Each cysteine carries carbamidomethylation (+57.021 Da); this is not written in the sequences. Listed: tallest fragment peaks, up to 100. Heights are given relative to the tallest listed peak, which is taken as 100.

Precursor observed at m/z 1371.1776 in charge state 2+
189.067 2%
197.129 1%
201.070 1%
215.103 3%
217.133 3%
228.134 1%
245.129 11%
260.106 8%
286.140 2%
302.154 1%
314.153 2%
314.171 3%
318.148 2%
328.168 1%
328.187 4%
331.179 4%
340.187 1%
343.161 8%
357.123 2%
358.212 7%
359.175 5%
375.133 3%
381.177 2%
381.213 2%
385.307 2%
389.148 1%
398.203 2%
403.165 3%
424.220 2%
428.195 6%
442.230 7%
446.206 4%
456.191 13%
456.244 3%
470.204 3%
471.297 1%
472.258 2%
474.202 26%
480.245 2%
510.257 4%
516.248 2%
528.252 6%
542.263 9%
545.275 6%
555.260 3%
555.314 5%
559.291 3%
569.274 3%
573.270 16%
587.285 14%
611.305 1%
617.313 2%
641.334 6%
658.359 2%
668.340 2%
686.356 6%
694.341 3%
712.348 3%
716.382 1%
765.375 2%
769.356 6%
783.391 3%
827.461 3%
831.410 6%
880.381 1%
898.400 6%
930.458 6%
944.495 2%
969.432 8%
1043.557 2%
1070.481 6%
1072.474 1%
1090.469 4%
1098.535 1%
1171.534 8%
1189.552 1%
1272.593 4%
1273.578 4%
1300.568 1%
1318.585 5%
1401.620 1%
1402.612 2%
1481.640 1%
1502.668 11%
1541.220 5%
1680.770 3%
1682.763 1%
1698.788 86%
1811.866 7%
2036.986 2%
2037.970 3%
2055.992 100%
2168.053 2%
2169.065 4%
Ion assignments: 381.213 -> y_3 | 510.257 -> y_4 | 769.356 -> y_6 | 898.400 -> y_7 | 969.432 -> y_8 | 1070.481 -> y_9 | 1171.534 -> y_10 | 1401.620 -> y_12 | 1502.668 -> y_13 | 1698.788 -> y_15 | 1811.866 -> y_16 | 2055.992 -> y_18 | 2169.065 -> y_19 | 189.067 -> b_2 | 260.106 -> b_3 | 359.175 -> b_4 | 474.202 -> b_5 | 573.270 -> b_6 | 686.356 -> b_7 | 1043.557 -> b_10 | 880.381 -> y_7-H2O | 1680.770 -> y_15-H2O | 2037.970 -> y_18-H2O | 456.191 -> b_5-H2O | 555.260 -> b_6-H2O | 668.340 -> b_7-H2O | 331.179 -> a_4 | 446.206 -> a_5 | 545.275 -> a_6 | 658.359 -> a_7 | 197.129 -> int PV | 215.103 -> int VD | 217.133 -> int PF-CO | 228.134 -> int GAV | 245.129 -> int PF | 286.140 -> int AVD | 314.171 -> int VDV | 328.187 -> int DVI | 343.161 -> int GAVD | 358.212 -> int IPF | 389.148 -> int ECV | 471.297 -> int IPFI | 1402.612 -> y_12 M+1
Candidate: MGAVDVIPFIPVTETTTAECVEYAK
Assignment confidence: 99%
Formula: C122H193N27O40S2 | Bonds covered: 17 of 24 | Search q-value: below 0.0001 | Measured neutral mass: 2740.341 Da

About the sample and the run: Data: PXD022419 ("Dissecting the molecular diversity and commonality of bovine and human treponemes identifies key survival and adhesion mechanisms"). Recorded for this sample: organism: Treponema phagedenis; material: cell pellet. The proteins were cleaved with trypsin. Mass spectrometer used: Q Exactive.